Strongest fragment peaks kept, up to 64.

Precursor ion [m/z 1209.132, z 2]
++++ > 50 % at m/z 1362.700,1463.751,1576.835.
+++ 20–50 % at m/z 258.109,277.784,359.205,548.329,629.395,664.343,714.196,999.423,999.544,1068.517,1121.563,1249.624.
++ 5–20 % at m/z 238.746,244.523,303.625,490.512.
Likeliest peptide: EQLEEIVLTLQNTLESFAPSR
Reliability: 0.90
Not ruled out: -
Modifications: none; Molecular formula: C106H173N27O37; Cleavages seen: 8 of 20; Organism: Saccharomyces cerevisiae; Order not shown by the fragments: E1-Q2, L3-V7, N12-E15, S16-A18, P19-R21
Identified fragments: 359.205 -> y3 +PSR | 664.343 -> y6 +SFA | 1121.563 -> y10 | 1249.624 -> y11 +Q | 1362.700 -> y12 +L | 1463.751 -> y13 +T | 1576.835 -> y14 +L | 258.109 -> b2 +EQ

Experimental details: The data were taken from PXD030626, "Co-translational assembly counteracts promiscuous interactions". Sampled organism(s): Saccharomyces cerevisiae. Digestion protease: trypsin. For these measurements the instrument was Orbitrap Fusion Lumos. Fragment m/z values are singly charged equivalents where a charge could be assigned, and as recorded otherwise.